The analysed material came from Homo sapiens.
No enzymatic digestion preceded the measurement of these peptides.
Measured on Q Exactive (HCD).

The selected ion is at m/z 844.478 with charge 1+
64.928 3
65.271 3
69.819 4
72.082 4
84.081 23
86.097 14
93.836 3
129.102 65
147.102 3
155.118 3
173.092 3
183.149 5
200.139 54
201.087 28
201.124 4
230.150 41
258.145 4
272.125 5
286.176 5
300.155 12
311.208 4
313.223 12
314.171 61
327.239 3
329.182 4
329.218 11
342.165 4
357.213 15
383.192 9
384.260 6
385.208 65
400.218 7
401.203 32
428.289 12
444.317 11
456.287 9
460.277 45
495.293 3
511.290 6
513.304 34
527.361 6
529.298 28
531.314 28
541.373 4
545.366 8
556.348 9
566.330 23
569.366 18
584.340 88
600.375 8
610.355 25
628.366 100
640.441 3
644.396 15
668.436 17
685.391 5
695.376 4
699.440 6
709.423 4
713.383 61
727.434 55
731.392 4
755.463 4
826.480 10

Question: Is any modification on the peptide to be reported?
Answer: Nope.

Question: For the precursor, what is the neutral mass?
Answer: The m/z less the proton mass (1.00728), all multiplied by 1, is 843.471 Da.

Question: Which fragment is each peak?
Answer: 84.08 [imm. K-NH3]; 86.10 [imm. L/I]; 173.09 [a2]; 200.14 [internal AK]; 201.09 [b2]; 286.18 [a3]; 313.22 [internal IAK]; 314.17 [b3]; 329.18 [internal KAE]; 357.21 [a4]; 384.26 [internal IAKA]; 385.21 [b4]; 400.22 [internal AKAE]; 460.28 [y4]; 495.29 [b5-H2O]; 513.30 [b5]; 531.31 [y5]; 556.35 [a6]; 566.33 [b6-H2O]; 584.34 [b6]; 644.40 [y6]; 685.39 [a7]; 695.38 [b7-H2O]; 713.38 [b7]

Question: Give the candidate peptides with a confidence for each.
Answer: AEIAKAEL
Confidence: 99%

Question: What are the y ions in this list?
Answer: y4, y5 and y6.